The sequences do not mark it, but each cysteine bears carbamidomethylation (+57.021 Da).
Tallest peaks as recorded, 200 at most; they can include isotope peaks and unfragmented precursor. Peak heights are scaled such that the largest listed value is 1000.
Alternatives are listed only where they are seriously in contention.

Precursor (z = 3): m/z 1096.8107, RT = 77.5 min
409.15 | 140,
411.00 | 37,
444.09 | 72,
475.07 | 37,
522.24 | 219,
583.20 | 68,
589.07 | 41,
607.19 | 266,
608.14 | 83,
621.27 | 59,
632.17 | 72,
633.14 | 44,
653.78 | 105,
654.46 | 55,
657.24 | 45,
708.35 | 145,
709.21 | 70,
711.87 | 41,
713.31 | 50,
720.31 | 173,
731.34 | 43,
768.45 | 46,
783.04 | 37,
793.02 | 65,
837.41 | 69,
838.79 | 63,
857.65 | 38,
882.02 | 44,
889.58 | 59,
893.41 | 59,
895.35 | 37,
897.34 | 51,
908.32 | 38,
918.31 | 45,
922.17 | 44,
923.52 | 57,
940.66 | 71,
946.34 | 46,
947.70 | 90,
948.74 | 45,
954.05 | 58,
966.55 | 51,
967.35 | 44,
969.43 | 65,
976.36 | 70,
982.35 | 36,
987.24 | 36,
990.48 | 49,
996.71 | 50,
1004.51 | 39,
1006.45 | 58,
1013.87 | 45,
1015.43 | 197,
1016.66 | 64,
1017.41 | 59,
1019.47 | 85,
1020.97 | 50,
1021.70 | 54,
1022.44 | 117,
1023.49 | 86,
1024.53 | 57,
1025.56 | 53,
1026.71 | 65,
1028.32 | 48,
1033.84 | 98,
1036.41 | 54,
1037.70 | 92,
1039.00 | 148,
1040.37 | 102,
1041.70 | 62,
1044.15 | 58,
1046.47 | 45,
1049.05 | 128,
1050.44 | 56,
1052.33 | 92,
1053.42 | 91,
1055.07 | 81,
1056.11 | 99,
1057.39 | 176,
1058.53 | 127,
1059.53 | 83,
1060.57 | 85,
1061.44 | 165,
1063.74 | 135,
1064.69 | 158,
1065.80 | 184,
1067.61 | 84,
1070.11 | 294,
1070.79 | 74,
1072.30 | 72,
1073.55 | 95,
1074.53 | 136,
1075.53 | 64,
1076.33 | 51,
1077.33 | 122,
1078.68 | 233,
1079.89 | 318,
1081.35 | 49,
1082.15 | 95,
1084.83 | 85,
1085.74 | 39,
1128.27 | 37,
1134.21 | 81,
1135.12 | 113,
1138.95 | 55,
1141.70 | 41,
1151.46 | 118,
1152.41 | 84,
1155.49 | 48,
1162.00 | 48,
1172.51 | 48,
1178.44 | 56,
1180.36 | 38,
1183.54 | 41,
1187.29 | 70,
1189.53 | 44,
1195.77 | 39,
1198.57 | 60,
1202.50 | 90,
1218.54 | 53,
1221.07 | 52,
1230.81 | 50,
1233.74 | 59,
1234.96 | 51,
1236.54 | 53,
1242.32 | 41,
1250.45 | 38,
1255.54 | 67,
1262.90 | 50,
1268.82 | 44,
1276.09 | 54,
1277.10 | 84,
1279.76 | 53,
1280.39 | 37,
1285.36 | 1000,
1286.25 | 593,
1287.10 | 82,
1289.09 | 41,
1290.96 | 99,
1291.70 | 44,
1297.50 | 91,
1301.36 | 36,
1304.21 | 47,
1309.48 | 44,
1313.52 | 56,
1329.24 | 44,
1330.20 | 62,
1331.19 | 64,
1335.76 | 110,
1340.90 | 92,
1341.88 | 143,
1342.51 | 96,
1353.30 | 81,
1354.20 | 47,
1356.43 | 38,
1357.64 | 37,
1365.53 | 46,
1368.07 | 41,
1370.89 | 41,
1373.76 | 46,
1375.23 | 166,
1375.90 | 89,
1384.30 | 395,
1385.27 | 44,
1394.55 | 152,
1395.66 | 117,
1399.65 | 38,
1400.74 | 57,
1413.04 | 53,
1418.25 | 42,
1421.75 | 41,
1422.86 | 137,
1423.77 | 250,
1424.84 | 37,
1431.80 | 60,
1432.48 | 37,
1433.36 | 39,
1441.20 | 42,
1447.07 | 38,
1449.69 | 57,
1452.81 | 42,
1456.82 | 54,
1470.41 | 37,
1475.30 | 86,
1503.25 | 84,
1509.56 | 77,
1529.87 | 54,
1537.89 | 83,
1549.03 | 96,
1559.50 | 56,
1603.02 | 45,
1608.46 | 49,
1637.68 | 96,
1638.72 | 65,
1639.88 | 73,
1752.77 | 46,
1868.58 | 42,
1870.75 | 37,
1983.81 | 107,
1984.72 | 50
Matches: {"AVINGQFYEENEDQDDDPNEEESVLSFR": "90%"}
Chemical formula: C139H202N36O57
Monoisotopic mass: 3287.4015 Da
Precursor error: +2.7 ppm
Intensity explained: 19%
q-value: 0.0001
Order not shown by the fragments: A1-I3, N4-Q6, F7-Y8, N11-E12, N19-E20, S26-R28
Fragment assignments: {"409.15": "y3", "522.24": "y4", "583.20": "b6", "621.27": "y5", "653.78": "y11^2", "708.35": "y6", "709.21": "y6+i", "837.41": "y7", "893.41": "b8", "947.70": "y16^2", "966.55": "y8", "1022.44": "b9", "1023.49": "b9+i", "1040.37": "b18^2", "1060.57": "y18-H2O^2", "1134.21": "y19^2", "1151.46": "b10", "1152.41": "b10+i", "1290.96": "b22^2", "1375.23": "b24-H2O^2", "1384.30": "b24^2", "1394.55": "b12", "1395.66": "b12+i", "1475.30": "b26-H2O^2", "1503.25": "y25^2", "1509.56": "b13", "1637.68": "b14", "1638.72": "b14+i", "1752.77": "b15"}

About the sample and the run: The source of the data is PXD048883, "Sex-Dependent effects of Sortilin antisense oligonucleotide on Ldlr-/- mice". The sample was taken from Mus musculus. Recorded for this sample: material: aortic arch; genotype: Ldlr knockout; medium: high-fat diet; time: 15 weeks of treatment; treatment: control antisense oligonucleotide (ASO-CT). Enzyme used for proteolysis: trypsin. Mass spectrometer: Orbitrap Fusion Lumos. Fragmentation method: CID. Fragment masses are of low resolution, good to about 0.5 m/z.